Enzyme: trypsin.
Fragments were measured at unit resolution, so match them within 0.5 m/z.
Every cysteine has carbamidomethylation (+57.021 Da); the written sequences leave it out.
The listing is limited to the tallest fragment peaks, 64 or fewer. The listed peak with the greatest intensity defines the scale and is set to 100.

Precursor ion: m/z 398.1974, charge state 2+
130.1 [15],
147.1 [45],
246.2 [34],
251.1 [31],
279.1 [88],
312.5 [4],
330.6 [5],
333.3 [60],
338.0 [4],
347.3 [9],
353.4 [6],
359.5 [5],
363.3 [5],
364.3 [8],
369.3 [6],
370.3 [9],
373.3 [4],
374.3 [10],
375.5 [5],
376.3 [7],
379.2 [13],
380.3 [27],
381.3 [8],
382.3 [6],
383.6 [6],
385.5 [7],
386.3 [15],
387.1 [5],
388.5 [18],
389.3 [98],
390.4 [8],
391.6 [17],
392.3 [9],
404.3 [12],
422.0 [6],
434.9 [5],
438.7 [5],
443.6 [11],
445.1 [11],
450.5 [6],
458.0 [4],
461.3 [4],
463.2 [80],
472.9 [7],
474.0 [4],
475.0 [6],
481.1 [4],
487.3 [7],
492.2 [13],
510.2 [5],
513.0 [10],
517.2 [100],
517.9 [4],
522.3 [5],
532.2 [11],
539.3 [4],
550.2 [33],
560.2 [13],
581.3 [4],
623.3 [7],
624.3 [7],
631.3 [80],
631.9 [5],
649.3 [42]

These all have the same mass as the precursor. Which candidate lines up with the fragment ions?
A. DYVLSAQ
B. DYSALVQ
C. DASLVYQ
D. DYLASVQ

Which one? D, DYLASVQ.

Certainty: 99%
Fragment assignments: 130.1 (y1-NH3) | 147.1 (y1) | 246.2 (y2) | 251.1 (a2) | 279.1 (b2) | 333.3 (y3) | 364.3 (a3) | 374.3 (b3-H2O) | 389.3 (p-H2O++) | 404.3 (y4) | 445.1 (b4-H2O) | 463.2 (b4) | 517.2 (y5) | 532.2 (b5-H2O) | 550.2 (b5) | 631.3 (b6-H2O) | 649.3 (b6)